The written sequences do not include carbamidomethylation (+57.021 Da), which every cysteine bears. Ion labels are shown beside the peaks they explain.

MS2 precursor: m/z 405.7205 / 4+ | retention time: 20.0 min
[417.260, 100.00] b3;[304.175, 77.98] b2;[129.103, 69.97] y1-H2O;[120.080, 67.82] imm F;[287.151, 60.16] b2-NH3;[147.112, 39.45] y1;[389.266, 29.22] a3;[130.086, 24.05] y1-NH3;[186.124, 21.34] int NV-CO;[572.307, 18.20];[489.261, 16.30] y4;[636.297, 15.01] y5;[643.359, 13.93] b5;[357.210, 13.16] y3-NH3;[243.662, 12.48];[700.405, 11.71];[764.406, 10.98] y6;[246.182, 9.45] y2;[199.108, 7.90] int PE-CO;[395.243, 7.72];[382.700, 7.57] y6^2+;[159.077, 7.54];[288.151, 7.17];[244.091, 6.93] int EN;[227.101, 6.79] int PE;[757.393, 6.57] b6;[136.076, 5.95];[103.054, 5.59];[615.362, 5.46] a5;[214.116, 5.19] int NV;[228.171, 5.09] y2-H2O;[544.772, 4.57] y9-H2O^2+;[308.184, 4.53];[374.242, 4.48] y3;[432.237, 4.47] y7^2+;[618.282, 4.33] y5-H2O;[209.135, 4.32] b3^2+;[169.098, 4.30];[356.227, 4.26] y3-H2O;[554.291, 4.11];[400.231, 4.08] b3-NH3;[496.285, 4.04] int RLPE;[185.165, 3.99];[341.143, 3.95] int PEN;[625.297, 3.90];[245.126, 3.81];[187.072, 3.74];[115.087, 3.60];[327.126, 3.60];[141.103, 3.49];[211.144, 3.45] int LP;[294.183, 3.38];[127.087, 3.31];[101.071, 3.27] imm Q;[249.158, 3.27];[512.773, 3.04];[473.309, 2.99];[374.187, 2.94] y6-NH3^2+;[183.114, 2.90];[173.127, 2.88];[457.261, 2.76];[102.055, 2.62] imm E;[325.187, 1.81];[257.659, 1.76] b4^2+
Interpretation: FRLPENVKM(ox)DQVK - very high
Calculated mass: 1618.8501 Da
Precursor error: +1.7 ppm
Share of listed intensity explained: 83%
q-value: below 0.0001

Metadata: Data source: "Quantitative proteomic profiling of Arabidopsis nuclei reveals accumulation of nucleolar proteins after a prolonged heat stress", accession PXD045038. Sample from Arabidopsis thaliana. Sample details: strain: Col-0; material: seedling nuclei; time: 15-day-old seedlings; medium: MS medium with 1% sucrose; extract: nuclear protein extract. Digestion protease: trypsin. Instrument | Q Exactive Plus.